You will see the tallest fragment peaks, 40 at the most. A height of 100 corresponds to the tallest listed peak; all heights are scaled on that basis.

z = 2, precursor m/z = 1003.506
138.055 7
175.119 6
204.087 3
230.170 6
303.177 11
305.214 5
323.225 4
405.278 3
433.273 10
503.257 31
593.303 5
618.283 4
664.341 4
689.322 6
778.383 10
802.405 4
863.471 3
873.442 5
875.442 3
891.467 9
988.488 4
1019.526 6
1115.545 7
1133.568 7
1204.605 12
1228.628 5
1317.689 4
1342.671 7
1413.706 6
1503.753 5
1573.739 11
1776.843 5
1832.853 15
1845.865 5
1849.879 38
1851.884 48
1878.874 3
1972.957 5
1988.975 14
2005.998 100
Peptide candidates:
* (+304.21)-QC(+57.02)ANLQNAIADAEQR	confident
Modified residues: a TMTpro tag on the N-terminus and carbamidomethylation on C2
Elemental formula: C75[13C]7H137N25[15N]2O29S
Calculated mass: 2004.9972 Da
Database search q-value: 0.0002
Species: Homo sapiens
Measured neutral mass: 2004.997 Da
Order taken from the database: A12-E13
Fragment assignments: 175.119 y1 | 303.177 y2 | 305.214 cleaved tag | 405.278 a1 | 433.273 b1 | 503.257 y4 | 593.303 b2 | 618.283 y5 | 664.341 b3 | 689.322 y6 | 778.383 b4 | 802.405 y7 | 863.471 a5 | 873.442 y8 | 891.467 b5 | 1019.526 b6 | 1115.545 y10 | 1133.568 b7 | 1204.605 b8 | 1228.628 y11 | 1317.689 b9 | 1342.671 y12 | 1413.706 y13 | 1503.753 b11 | 1573.739 y14 | 2005.998 parent

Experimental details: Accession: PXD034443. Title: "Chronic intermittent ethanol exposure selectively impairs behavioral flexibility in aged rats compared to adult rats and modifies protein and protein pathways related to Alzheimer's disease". Organism: Rattus norvegicus. Experimental condition: material: hippocampus; time: aged (70 weeks old at start); tmt mix: ethanol gavage and water gavage rats; fraction: 16. Peptides were generated by digestion with trypsin. Data acquired on Q Exactive HF.